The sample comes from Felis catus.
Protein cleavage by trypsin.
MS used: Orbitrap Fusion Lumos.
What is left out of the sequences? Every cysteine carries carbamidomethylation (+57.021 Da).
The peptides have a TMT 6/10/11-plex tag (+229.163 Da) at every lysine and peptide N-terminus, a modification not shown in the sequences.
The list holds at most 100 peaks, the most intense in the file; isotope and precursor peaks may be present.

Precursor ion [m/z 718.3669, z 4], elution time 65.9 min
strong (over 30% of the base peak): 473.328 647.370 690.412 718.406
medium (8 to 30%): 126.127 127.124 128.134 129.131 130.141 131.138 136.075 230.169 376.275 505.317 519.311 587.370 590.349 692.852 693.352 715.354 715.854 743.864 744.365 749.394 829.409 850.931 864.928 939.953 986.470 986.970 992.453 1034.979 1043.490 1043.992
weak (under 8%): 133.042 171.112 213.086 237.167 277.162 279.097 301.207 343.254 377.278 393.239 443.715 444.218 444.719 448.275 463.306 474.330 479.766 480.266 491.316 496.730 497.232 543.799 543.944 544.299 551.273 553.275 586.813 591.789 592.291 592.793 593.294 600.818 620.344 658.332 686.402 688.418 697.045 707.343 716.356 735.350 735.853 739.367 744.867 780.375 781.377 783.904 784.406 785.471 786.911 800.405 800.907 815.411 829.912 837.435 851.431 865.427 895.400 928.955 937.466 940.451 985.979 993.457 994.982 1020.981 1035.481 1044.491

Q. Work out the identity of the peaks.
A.
126.127: reporter ion
127.124: reporter ion
128.134: reporter ion
129.131: reporter ion
130.141: reporter ion
131.138: reporter ion
133.042: imm C(cam)
230.169: intact tag
237.167: y2^2+
343.254: b1
376.275: y1
377.278: y1 isotope
393.239: y5^2+
473.328: y2
474.330: y2 isotope
553.275: b12^3+
586.813: b8^2+
587.370: y3
688.418: y4
692.852: b10^2+
693.352: b10^2+ isotope
749.394: b11^2+
785.471: y5
829.409: b12^2+
829.912: b12^2+ isotope
864.928: b13^2+
865.427: b13^2+ isotope
928.955: b14^2+
986.470: b15^2+
986.970: b15^2+ isotope
1034.979: b16-NH3^2+
1035.481: b16-NH3^2+ isotope
1043.490: b16^2+
1043.992: b16^2+ isotope
1044.491: b16^2+ 2nd isotope

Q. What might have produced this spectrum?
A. {"ISHGFNMRPDLCAQDNPTNPK": "99%"}

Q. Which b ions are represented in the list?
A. b1, b8, b10, b11, b12, b13, b14, b15 and b16.

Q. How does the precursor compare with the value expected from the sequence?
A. The deviation from the calculated m/z of 718.3665 is +0.6 ppm.

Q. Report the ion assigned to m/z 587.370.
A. The ion y3 gives the peak at m/z 587.370; it corresponds to the last 3 residues (NPK), charge 1+.

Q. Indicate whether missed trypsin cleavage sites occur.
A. Zero missed sites.